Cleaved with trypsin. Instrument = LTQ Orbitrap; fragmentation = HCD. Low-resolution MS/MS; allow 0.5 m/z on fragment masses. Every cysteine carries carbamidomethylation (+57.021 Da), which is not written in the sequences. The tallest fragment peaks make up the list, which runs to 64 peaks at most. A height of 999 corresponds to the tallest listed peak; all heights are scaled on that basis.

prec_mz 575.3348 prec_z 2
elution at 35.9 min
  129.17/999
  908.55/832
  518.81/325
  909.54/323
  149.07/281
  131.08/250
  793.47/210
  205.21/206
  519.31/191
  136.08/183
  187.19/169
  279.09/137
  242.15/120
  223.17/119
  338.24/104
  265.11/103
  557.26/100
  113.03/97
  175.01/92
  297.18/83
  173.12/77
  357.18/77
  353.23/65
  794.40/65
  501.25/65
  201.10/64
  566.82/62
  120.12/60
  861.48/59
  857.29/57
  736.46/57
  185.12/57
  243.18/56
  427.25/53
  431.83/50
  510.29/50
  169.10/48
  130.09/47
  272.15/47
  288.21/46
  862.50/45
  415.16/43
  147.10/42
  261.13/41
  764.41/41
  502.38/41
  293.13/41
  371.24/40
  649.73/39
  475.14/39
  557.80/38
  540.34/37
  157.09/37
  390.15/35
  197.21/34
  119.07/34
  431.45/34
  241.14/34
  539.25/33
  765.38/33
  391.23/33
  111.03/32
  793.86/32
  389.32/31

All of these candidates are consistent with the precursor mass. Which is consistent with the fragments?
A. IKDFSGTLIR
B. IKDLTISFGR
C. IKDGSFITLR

It's C: IKDGSFITLR. Matches among the b and y ions: 10 for A, 6 for B and 14 for C.

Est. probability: 99%
Fragment matches:
y1 175.01
y2 288.21
y3 389.32
y6 736.46
y7 793.47
y8 908.55
y9++ 518.81
b2 242.15
b3 357.18
b5 501.25
y1-H2O 157.09
y3-H2O 371.24
immonium F 120.12
y8 iso1 909.54